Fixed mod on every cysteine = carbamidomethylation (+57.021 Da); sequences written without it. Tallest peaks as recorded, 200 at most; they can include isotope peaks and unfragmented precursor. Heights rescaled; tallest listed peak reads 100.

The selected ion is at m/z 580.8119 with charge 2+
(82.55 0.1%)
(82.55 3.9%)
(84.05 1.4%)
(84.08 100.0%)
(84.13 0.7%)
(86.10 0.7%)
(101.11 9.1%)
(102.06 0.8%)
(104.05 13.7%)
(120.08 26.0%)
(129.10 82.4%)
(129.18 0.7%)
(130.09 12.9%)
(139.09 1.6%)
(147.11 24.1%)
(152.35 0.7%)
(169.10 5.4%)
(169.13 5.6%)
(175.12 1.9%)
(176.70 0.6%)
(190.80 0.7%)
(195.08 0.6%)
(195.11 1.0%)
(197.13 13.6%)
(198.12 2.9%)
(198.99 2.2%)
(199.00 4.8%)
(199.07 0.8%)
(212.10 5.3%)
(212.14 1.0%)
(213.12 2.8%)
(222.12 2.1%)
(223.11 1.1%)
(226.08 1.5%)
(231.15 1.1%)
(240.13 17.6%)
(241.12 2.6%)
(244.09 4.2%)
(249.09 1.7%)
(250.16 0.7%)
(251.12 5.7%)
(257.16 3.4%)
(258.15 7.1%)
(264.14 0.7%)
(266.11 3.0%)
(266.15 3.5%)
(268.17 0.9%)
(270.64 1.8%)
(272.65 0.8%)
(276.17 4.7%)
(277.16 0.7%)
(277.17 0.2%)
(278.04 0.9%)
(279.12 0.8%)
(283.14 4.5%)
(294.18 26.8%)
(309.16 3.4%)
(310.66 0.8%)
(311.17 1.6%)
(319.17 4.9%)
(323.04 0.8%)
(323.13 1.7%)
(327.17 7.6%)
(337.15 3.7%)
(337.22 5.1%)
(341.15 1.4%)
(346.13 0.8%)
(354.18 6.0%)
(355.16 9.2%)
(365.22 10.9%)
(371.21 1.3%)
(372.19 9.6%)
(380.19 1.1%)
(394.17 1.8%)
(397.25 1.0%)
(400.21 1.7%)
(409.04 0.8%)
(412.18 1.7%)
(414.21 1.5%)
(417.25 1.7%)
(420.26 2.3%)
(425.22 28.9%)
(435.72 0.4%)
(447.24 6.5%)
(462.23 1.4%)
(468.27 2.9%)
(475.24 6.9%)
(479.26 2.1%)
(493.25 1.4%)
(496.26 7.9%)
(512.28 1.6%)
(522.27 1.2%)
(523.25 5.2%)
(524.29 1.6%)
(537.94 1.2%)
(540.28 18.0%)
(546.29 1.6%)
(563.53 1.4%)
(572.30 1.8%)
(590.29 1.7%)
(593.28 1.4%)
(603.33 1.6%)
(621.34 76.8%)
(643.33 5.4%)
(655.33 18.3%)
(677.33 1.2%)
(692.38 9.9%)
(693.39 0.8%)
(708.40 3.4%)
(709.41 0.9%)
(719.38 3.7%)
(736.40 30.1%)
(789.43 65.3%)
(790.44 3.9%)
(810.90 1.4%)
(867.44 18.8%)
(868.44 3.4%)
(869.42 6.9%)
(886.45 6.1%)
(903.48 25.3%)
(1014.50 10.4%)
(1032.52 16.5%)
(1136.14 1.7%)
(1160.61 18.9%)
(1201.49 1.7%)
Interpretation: KENPAPVMFK [99%]
Mods: none
Molecular formula: C53H85N13O14S
Calculated mass: 1159.6060 Da
Precursor mass error: +2.8 ppm
Bonds covered: 9 of 9
From protein: Dipeptidase (TPHV1_60002, A0A0B7GWI7)
Observed mass: 1159.609 Da
Residues the ladder does not order: none
Ions assigned: 84.05 Imm-E-H2O; 84.08 Imm-K-NH3; 101.11 a1; 102.06 Imm-E; 104.05 Imm-M; 120.08 Imm-F; 129.10 y1-H2O; 130.09 y1-NH3; 147.11 y1; 169.10 internal-PA; 169.13 internal-PV-CO; 197.13 internal-PV; 212.10 internal-NP; 226.08 internal-EN-H2O; 240.13 b2-H2O; 241.12 b2-NH3; 244.09 internal-EN; 251.12 internal-MF-CO; 258.15 b2; 266.15 internal-PAP; 268.17 internal-APV; 270.64 b5++; 276.17 y2-H2O; 277.16 y2-NH3; 277.17 y2-H2O 13C; 279.12 internal-MF; 283.14 internal-NPA; 294.18 y2; 310.66 b6-NH3++; 311.17 y5++; 319.17 b6++; 323.13 internal-ENP-H2O; 341.15 internal-ENP; 354.18 b3-H2O; 355.16 b3-NH3; 365.22 internal-PAPV; 372.19 b3; 380.19 internal-NPAP; 412.18 internal-ENPA; 425.22 y3; 475.24 internal-PVMF; 496.26 internal-PAPVM; 512.28 a5; 522.27 b5-H2O; 523.25 b5-NH3; 524.29 y4; 540.28 b5; 572.30 p-NH3++; 621.34 y5; 643.33 internal-PAPVMF; 692.38 y6; 693.39 y6 13C; 708.40 a7; 709.41 a7 13C; 719.38 b7-NH3; 736.40 b7; 789.43 y7; 790.44 y7 13C; 867.44 b8; 868.44 b8 13C; 886.45 y8-NH3; 903.48 y8; 1014.50 b9; 1032.52 y9; 1160.61 p

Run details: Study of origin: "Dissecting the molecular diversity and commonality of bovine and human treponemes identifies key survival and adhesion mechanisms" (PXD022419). Recorded for this sample: organism: Treponema phagedenis; material: cell pellet. The digesting enzyme was trypsin. For these measurements the instrument was Q Exactive.